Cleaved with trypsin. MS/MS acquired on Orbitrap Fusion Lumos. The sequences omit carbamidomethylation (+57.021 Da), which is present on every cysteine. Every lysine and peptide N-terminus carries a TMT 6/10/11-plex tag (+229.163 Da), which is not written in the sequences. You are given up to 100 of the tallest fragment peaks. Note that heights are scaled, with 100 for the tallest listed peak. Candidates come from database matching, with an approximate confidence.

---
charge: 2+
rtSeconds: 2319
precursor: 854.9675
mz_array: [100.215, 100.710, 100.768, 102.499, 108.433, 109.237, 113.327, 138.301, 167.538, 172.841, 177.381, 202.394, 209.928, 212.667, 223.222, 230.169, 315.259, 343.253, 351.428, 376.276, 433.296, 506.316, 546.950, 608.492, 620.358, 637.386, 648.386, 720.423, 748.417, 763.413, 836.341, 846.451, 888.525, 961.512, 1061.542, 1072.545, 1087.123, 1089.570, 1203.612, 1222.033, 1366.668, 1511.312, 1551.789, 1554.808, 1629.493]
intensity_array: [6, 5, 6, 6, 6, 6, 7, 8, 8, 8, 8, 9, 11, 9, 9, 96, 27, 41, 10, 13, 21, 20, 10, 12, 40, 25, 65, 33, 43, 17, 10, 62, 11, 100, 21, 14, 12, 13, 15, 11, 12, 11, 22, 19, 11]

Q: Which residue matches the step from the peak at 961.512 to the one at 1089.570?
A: Between the peaks lies a gap of 128.058, matching glutamine (Q), for which the residue mass is 128.059.

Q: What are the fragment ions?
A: y1 +K (376.276), y2 +G (433.296), y4 +SQ (648.386), y5 +D (763.413), y7 +PT (961.512), y8 +Q (1089.570), y9 +N (1203.612), y10 +Y (1366.668), b1 +L (343.253), b2 +Y (506.316), b3 +N (620.358), b4 +Q (748.417), b7 +PTD (1061.542), y8-17 (1072.545), a1 (315.259), a4 (720.423), precursor-17(2+) (846.451), cleaved tag (230.169)

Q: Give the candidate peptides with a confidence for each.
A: LYNQPTDSQGK (very high, 99%)